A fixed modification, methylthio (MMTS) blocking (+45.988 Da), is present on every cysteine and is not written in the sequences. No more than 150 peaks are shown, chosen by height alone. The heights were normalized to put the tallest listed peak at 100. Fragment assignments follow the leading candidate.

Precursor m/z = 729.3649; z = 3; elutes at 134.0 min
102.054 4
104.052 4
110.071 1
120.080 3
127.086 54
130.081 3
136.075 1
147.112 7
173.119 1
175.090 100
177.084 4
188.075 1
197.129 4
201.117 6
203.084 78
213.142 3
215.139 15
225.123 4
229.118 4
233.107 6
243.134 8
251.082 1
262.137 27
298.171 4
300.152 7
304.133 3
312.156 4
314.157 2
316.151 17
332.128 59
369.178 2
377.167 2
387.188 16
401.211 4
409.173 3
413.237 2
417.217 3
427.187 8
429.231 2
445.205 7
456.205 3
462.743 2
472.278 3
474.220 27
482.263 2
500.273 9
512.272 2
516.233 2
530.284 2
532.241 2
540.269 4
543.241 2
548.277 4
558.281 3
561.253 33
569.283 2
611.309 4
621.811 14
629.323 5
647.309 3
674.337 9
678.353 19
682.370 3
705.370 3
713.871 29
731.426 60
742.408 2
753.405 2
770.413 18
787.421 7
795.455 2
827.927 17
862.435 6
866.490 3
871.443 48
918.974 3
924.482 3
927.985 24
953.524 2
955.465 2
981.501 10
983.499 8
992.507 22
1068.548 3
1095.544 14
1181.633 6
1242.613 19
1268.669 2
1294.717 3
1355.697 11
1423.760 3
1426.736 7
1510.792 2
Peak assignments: y1 +K = 147.11, y2 +D = 262.14, y3 +D = 377.17, y4 +P = 474.22, y5 +S = 561.25, y6 +I = 674.34, y7 +L = 787.42, y8 +H = 924.48, y8^2 = 462.74, y9 +G = 981.50, y10 +N = 1095.54, y10^2 = 548.28, y11 +F = 1242.61, y11^2 = 621.81, y12 +L = 1355.70, y12^2 = 678.35, y13 +A = 1426.74, y13^2 = 713.87, y14^2 +L = 770.41, y15^2 +D = 827.93, y16^2 +S = 871.44, y17^2 +L = 927.99, y18^2 +E = 992.51, b2 +AM = 203.08, b3 +E = 332.13, b5 +LS = 532.24, y4-18 = 456.21, y5-18 = 543.24, y16-18^2 = 862.44, y17-18^2 = 918.97, y18-18^2 = 983.50, a2 = 175.09, a3 = 304.13, internal EL-28 = 215.14, internal EL-18 = 225.12, internal DL = 229.12, internal EL = 243.13, internal LSD = 316.15, internal SDLA = 387.19, internal DLAL = 413.24, E immonium = 102.05, M immonium = 104.05, H immonium = 110.07, F immonium = 120.08
First choice: AMELSDLALFNGHLISPDDK [0.99]
Mods: none
Calculated mass: 2185.0725 Da
Precursor mass error: +0.2 ppm
Matched intensity: 73%
Cleavages seen: 18 of 19
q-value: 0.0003
From protein: Apyrase-3 (apy-3, G4WZX9)
Observed mass: 2185.073 Da
Order not fixed by the main ion series: A1-M2

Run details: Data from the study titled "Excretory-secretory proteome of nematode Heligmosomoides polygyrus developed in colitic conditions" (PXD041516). organism=Heligmosomoides polygyrus bakeri. Sample details: material: excretory-secretory products; time: L4 stage (6 days post infection). Proteins were cut into peptides with trypsin. Mass spectrometer used: LTQ Orbitrap Elite.